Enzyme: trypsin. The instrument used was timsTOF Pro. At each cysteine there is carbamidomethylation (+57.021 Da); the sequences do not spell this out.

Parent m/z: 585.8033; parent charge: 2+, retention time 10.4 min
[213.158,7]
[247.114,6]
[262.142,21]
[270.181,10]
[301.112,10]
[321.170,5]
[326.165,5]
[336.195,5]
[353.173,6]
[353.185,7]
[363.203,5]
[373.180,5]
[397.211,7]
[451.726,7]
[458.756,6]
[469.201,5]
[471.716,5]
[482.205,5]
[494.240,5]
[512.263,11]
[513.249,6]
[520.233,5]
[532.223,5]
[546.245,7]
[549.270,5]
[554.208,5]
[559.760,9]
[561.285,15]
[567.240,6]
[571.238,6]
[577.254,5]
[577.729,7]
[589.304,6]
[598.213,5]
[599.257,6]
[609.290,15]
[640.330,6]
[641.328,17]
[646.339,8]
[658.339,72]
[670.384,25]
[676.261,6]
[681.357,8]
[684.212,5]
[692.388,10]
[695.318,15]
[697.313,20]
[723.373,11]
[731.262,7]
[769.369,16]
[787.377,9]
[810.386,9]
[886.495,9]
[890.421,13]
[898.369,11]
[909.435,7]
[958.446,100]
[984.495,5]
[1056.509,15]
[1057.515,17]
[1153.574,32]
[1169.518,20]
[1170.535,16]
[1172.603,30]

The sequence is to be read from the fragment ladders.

Neutral mass 1169.592 Da (precursor m/z 585.8033, 2+).

In the y series, reading runs from the C-terminus and begins at water plus a proton (19.018):
y2 262.142: +243.124 = a gap, perhaps D + K, or R + S
y(n) 561.285: +299.143 = a stretch that the mass alone does not identify
y(n) 658.339: +97.054 = P
y(n) 787.377: +129.038 = E
y(n) 958.446: +171.069 = a gap, perhaps G + N
y(n) 1057.515: +99.069 = V
From the last y ion to the intact peptide (MH+): 113.08 = L/I

The b series goes from the N-terminus, and its starting value is a proton (1.007):
b2 213.158: +212.151 = a gap, perhaps L/I + V
b3 270.181: +57.023 = G
b(n) 681.357: +411.176 = a stretch that the mass alone does not identify

Joining the ladders at b 270.181 and y 787.377: 114.05 = N
Joining the ladders at b 681.357 and y 561.285: 71.04 = A
Joining the ladders at b 681.357 and y 262.142: 228.11 = a gap, perhaps D + L/I, or E + V, or M + P

So far the sequence reads LVGNEPA<gap 228.11><gap 243.124>, with masses in place of the unread parts. Read L as L or I.

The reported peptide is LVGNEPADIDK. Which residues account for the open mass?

228.11 Da is DI, whose residues add up to 228.111.
243.124 Da is DK, whose residues add up to 243.122.
The whole peptide comes to 1169.593 Da, against 1169.592 measured.

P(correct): 0.99
Fragment matches: 213.16 b2, 262.14 y2, 270.18 b3, 301.11 int. GNE, 561.29 y5, 640.33 y6-H2O, 658.34 y6, 681.36 b7, 769.37 y7-H2O, 787.38 y7, 958.45 y9, 1057.52 y10